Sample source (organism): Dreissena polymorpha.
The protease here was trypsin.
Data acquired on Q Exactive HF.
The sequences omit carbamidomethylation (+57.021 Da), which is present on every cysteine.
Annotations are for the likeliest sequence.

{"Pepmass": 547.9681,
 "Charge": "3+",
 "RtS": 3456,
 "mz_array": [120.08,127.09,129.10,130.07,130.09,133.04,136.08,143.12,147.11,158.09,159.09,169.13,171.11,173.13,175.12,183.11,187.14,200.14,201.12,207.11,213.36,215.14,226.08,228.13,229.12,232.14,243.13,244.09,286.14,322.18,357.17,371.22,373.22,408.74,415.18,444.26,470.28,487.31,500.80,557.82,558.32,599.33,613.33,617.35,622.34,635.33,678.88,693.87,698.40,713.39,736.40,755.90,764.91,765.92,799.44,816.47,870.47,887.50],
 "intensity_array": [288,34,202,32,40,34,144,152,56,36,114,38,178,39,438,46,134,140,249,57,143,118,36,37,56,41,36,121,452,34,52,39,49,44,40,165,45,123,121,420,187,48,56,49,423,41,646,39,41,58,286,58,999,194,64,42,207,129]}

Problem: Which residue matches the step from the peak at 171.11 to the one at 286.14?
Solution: The match is aspartate (D): gap 115.03, residue mass 115.03.

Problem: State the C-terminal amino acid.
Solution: R (arginine).

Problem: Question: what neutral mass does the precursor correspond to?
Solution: M = (m/z − 1.00728) × 3 = 1640.882 Da.

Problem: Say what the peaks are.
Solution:
- a2, 143.12
- y1-NH3, 158.09
- b2, 171.11
- int. TV-CO, 173.13
- y1, 175.12
- int. TV-H2O, 183.11
- int. NI-CO, 200.14
- int. TV, 201.12
- int. LE-CO, 215.14
- int. EN-H2O, 226.08
- int. NI, 228.13
- int. DL, 229.12
- int. LE, 243.13
- int. EN, 244.09
- b3, 286.14
- y3-NH3, 371.22
- y7(2+), 408.74
- int. GDLE, 415.18
- y8(2+), 444.26
- y4-NH3, 470.28
- y4, 487.31
- y9(2+), 500.80
- y10(2+), 557.82
- y5-NH3, 599.33
- y11-H2O(2+), 613.33
- y11(2+), 622.34
- y12(2+), 678.88
- y6-NH3, 698.40
- y13(2+), 736.40
- y14-H2O(2+), 755.90
- y14(2+), 764.91
- y7-NH3, 799.44
- y7, 816.47
- y8-NH3, 870.47
- y8, 887.50

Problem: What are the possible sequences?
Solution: LGDLENIATVEVGRR
Certainty: near certain

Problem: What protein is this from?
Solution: C1q domain-containing protein (DPMN_162616, A0A9D4IUK5), residues 118 to 132.